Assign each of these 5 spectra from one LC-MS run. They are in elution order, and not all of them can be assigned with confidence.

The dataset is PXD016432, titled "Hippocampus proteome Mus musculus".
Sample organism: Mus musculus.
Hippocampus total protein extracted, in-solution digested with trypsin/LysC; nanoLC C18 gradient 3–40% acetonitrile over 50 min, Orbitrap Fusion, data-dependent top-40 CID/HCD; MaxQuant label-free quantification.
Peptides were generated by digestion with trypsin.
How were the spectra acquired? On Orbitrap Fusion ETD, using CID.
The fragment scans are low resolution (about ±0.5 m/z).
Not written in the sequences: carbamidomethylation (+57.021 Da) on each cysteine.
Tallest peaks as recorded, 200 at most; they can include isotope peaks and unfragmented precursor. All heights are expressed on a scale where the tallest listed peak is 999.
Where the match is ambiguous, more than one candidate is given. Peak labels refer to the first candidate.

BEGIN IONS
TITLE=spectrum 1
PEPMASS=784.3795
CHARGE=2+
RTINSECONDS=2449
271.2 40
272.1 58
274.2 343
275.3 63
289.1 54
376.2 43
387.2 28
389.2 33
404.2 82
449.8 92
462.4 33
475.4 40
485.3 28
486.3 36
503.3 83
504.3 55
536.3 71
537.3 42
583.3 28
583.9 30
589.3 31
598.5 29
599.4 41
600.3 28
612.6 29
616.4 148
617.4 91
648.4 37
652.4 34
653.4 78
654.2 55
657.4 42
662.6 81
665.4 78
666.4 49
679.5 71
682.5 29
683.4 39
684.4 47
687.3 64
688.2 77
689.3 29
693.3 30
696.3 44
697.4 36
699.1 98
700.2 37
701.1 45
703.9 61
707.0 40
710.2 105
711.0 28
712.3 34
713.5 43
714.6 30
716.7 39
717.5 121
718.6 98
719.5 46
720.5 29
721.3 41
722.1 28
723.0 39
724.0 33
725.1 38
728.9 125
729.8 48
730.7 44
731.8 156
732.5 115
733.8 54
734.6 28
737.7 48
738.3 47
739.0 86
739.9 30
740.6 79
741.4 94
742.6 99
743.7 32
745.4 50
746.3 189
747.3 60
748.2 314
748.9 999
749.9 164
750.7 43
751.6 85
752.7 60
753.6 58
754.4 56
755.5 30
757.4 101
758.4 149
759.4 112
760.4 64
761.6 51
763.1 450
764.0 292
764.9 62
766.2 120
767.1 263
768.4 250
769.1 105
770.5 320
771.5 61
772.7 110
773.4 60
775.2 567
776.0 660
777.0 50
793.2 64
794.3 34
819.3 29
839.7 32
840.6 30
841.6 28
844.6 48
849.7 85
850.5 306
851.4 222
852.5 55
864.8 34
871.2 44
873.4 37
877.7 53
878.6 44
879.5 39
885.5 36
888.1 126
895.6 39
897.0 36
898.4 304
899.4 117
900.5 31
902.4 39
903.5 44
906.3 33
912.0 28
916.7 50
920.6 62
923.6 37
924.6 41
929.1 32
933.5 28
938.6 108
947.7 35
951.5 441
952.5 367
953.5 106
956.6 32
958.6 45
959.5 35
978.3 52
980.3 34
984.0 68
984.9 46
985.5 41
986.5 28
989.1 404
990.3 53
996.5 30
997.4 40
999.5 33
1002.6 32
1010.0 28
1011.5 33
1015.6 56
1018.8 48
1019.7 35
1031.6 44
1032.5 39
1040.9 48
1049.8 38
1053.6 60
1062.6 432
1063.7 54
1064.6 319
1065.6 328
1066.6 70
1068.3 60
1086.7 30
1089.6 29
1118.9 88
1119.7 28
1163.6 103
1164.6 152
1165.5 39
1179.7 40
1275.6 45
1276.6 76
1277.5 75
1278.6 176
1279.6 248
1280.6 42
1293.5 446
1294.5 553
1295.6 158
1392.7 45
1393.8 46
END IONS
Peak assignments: 274.2: y2 +VR | 389.2: y3 +D | 536.3: y4 +F | 665.4: y5 +E | 850.5: y7 +GQ | 951.5: y8 +T | 1064.6: y9 +L | 1163.6: y10 +V | 1278.6: y11 +D | 289.1: b2 +CK | 404.2: b3 +D | 503.3: b4 +V | 616.4: b5 +L | 717.5: b6 +T | 902.4: b8 +GQ | 1031.6: b9 +E | 1293.5: b11 +FD | 1392.7: b12 +V | 933.5: y8-H2O | 271.2: b2-H2O | 272.1: b2-NH3 | 387.2: b3-NH3 | 757.4: b7-NH3 | 885.5: b8-NH3 | 1275.6: b11-H2O | 1276.6: b11-NH3 | 775.2: precursor-H2O 2+ | 1277.5: b11-NH3 isotope | 1393.8: b12 isotope
Candidate peptides:
#1 CKDVLTGQEFDVR with an M+1 precursor - 70%
#2 CKDVLTGQ[+0.9840]EFDVR - 15%

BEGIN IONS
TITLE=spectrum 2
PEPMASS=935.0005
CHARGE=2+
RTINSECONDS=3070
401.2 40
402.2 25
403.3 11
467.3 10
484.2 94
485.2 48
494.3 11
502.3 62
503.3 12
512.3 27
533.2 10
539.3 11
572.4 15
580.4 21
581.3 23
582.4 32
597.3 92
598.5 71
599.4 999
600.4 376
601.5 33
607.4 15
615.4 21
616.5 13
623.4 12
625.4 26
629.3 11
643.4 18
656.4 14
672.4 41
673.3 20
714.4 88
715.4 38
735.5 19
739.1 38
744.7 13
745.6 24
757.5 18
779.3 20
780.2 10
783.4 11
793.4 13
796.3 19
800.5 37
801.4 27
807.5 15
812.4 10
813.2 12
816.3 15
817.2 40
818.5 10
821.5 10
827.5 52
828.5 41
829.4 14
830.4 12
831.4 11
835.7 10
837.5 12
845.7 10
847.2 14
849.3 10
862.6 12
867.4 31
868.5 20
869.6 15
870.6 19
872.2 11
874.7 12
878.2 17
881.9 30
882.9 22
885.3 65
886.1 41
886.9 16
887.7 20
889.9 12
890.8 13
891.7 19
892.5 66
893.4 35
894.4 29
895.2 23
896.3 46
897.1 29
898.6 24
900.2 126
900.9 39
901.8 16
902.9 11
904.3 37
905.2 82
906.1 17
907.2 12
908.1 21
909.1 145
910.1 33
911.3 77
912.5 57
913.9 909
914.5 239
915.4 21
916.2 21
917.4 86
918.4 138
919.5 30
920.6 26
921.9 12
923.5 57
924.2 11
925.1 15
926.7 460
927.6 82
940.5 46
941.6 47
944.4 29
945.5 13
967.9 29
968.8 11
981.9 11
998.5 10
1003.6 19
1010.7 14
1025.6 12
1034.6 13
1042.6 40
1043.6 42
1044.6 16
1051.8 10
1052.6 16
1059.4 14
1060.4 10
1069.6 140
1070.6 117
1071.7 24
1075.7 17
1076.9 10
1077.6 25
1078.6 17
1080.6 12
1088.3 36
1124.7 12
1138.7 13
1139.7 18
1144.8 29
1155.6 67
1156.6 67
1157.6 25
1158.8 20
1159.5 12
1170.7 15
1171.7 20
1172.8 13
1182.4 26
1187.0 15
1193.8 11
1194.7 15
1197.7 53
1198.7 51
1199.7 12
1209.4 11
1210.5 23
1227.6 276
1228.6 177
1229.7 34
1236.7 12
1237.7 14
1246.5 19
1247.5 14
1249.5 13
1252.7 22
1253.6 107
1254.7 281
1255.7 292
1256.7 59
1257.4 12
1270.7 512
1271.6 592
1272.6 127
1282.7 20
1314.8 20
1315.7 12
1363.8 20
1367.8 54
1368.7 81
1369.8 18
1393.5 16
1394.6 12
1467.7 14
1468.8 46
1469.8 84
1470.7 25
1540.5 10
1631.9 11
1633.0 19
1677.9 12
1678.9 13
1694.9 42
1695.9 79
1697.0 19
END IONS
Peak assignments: 599.4: y5 | 714.4: y6 +D | 827.5: y7 +I | 940.5: y8 +I | 1069.6: y9 +E | 1197.7: y10 +K | 1254.7: y11 +G | 1468.8: y13 +TI | 401.2: b3 +[+43.0058]-GHY | 672.4: b6 +TIG | 800.5: b7 +K | 1042.6: b9 +EI | 1155.6: b10 +I | 1270.7: b11 +D | 1694.9: b15 | 581.3: y5-H2O | 582.4: y5-NH3 | 484.2: b4-H2O | 597.3: b5-H2O | 1252.7: b11-H2O | 1253.6: b11-NH3 | 600.4: y5 isotope | 673.3: b6 isotope | 715.4: y6 isotope | 1070.6: y9 isotope
Candidate peptides:
#1 [+43.0058]-GHYTIGKEIIDPVLDR - 80%

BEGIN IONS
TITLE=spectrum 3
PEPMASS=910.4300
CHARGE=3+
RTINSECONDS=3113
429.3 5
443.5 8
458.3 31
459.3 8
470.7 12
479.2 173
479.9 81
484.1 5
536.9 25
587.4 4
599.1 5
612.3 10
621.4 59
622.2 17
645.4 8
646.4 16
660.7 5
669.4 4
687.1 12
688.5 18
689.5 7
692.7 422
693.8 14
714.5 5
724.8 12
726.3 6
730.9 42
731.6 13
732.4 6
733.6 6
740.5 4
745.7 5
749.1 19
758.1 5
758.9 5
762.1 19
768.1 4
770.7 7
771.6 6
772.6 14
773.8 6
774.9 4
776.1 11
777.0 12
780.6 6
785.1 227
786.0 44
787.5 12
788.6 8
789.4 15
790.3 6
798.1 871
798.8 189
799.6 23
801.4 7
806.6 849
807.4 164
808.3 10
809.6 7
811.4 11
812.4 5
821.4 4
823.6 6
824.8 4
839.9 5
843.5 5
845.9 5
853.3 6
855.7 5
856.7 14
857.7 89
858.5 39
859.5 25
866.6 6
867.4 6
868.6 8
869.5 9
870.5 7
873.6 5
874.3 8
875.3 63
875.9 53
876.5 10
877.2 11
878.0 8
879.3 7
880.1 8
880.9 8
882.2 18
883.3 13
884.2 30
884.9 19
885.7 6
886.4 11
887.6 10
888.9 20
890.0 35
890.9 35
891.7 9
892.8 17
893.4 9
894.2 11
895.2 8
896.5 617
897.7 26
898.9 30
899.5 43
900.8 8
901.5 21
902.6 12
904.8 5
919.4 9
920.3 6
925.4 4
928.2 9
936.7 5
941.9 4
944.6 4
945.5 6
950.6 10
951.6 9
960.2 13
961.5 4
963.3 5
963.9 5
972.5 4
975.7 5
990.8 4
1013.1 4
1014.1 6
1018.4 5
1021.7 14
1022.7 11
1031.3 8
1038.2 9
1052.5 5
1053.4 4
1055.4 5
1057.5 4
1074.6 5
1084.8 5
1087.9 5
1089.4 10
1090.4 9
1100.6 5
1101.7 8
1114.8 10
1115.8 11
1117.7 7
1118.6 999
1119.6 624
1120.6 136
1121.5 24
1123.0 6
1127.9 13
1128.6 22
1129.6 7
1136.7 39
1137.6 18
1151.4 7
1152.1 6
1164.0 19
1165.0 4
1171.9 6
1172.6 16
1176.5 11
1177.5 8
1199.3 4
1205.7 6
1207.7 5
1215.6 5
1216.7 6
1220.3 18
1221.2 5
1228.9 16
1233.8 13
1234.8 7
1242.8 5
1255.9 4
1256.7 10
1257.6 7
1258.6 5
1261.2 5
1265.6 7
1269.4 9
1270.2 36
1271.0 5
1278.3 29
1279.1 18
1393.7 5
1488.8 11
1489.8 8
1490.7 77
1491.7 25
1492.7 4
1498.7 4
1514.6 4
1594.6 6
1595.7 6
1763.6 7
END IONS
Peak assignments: 458.3: y4 | 1118.6: y10 | 692.7: y18 3+ | 730.9: y19 3+ +D | 806.6: b13 2+ | 1136.7: b19 2+ | 1278.3: b22 2+ +AIV | 1490.7: y13-NH3 | 459.3: y4 isotope | 1119.6: y10 isotope | 1491.7: y13-NH3 isotope
Candidate peptides:
#1 [+43.0058]-GYFEDRRPSANCDPYAVTEAIVR - 70%

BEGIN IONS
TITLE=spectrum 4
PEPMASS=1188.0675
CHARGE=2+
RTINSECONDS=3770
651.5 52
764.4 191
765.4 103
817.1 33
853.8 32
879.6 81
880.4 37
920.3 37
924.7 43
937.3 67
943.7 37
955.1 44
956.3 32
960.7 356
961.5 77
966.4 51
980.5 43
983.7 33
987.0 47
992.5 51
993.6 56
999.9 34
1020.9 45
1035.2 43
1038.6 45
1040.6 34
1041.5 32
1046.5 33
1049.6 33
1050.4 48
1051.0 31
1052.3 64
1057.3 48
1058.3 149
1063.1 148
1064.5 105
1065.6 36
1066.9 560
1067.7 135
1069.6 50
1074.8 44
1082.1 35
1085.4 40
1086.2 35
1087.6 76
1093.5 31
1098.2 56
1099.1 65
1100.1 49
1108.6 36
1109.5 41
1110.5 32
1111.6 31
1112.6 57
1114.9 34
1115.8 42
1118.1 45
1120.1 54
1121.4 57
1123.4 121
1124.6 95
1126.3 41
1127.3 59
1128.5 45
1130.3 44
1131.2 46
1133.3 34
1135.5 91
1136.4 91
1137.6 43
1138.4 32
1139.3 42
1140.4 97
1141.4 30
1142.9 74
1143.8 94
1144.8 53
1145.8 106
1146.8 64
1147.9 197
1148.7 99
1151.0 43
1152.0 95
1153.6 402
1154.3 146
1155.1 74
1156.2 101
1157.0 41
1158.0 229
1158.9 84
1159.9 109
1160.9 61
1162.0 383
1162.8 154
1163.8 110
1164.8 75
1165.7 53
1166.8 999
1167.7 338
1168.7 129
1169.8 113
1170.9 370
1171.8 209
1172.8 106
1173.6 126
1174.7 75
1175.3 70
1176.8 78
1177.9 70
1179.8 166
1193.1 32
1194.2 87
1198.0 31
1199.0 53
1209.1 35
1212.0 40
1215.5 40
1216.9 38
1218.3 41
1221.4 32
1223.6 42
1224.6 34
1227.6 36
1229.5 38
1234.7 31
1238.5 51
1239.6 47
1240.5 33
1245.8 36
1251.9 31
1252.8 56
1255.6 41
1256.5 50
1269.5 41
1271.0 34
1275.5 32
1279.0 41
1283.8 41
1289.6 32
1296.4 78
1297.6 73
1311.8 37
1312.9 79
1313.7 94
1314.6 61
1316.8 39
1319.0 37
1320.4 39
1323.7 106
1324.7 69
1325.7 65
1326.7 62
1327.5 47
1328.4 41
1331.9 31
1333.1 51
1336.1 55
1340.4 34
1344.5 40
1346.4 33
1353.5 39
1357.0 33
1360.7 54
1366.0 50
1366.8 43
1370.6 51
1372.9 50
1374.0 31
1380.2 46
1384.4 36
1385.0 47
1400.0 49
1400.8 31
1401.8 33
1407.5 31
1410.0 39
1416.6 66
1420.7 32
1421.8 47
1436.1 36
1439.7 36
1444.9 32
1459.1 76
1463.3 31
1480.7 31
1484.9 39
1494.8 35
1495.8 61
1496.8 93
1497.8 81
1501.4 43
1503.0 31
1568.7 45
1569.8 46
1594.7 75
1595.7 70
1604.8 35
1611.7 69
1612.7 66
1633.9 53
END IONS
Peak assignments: 764.4: y7 | 879.6: y8 +D | 992.5: y9 +L | 1323.7: y12 +FLA | 960.7: y18 2+ | 1066.9: y20 2+ +PD | 1052.3: b10 | 1496.8: b14 | 1611.7: b15 +D | 1179.8: precursor-NH3 2+ | 765.4: y7 isotope | 1324.7: y12 isotope | 1497.8: b14 isotope | 1612.7: b15 isotope
Candidate peptides:
#1 [+43.0058]-SIPDGTEHGDFLALDLGGTNFR - 85%
Calculated monoisotopic mass: 2374.1190 Da; From protein: Hexokinase-1 (Hk1, P17710)

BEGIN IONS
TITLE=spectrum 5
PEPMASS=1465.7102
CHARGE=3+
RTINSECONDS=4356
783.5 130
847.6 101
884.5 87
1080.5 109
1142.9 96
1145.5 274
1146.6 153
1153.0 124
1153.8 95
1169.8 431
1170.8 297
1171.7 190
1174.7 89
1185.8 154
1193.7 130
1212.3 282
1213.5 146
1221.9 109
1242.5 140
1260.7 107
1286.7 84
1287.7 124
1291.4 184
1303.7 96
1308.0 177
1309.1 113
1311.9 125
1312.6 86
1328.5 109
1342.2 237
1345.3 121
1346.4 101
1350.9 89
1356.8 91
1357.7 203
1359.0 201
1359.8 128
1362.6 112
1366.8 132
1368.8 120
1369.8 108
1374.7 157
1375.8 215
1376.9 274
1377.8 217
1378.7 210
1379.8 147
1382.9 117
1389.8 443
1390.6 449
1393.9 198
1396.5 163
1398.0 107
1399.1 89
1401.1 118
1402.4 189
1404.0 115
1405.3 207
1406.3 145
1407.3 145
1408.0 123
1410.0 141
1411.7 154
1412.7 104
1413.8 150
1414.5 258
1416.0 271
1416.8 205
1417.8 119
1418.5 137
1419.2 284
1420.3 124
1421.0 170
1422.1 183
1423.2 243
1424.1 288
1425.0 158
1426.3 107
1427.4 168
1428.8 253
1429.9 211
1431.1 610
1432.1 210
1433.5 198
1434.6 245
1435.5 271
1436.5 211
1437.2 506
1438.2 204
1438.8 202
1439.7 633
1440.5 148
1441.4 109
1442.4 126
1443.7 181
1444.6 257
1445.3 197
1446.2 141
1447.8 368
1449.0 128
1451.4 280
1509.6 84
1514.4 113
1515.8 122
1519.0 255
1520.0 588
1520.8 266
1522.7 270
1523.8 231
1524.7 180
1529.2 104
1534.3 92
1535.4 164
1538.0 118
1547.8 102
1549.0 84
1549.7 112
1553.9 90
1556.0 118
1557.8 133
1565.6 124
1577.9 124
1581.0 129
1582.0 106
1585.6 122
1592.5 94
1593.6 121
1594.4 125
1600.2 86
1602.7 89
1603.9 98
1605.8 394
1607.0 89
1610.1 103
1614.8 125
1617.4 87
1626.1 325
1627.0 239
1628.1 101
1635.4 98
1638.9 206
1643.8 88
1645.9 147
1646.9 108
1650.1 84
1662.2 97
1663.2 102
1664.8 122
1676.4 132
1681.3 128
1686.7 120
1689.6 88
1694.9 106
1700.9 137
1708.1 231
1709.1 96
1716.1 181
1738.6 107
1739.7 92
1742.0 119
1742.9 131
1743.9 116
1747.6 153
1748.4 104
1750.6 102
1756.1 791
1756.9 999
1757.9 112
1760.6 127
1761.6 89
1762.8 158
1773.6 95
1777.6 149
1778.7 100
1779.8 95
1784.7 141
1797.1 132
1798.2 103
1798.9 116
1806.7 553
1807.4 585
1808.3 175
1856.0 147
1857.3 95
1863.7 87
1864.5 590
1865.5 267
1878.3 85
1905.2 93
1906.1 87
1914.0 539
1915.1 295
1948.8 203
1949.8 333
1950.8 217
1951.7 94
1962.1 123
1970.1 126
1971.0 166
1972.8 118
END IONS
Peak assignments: 1145.5: y8 | 1260.7: y9 +D | 1522.7: y11 +YV | 1948.8: y15 | 1520.0: y24 2+ | 1605.8: y26 2+ +GD | 1756.1: y29 2+ +PGF | 1806.7: y30 2+ +T | 1864.5: y31 2+ +D | 1914.0: y32 2+ +V | 783.5: b7 | 884.5: b8 +T | 1185.8: b11 +PGF | 1357.7: b13 +GD | 1428.8: b14 +A | 1756.9: b17 +VNN[+0.9840] | 1437.2: b26 2+ | 1519.0: b27 2+ +Y | 1626.1: b29 2+ +VD | 1169.8: b31 3+ +QQ | 1146.6: y8 isotope | 1429.9: b14 isotope | 1523.8: y11 isotope | 1757.9: b17 isotope
Candidate peptides:
#1 LKLTIVDTPGFGDAVNN[+0.9840]SECWKPITDYVDQQFEQYFR - 50%
#2 LKLTIVDTPGFGDAVN[+0.9840]NSECWKPITDYVDQQFEQYFR - 45%